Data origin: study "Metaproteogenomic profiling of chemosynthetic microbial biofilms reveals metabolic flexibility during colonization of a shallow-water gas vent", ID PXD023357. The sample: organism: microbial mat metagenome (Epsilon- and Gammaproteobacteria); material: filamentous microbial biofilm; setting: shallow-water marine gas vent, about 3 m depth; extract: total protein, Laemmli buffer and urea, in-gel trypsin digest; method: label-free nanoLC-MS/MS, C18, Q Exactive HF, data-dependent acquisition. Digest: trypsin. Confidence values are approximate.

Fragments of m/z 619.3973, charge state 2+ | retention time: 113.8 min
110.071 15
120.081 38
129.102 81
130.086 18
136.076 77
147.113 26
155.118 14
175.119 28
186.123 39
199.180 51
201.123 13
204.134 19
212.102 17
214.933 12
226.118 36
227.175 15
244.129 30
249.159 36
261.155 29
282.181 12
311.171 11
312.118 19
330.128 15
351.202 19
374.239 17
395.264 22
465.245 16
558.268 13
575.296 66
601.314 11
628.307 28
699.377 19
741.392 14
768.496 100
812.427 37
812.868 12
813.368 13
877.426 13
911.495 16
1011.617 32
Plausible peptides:
1. ILDKPLALIGGK | firm
Modified residues: none | Intensity explained: 45% | Neutral mass: 1236.780 Da | Order not shown by the fragments: D3-K4, P5-L8
Fragment matches:
ion	m/z
y(1)	147.113
y(2)	204.134
y(3)	261.155
y(4)	374.239
y(8)	768.496
y(10)	1011.617
b(2)	227.175
y(1)-H2O	129.102
y(1)-NH3	130.086
y(2)-H2O	186.123
y(3)-NH3	244.129
a(2)	199.180
int. PLA	282.181
int. PLAL	395.264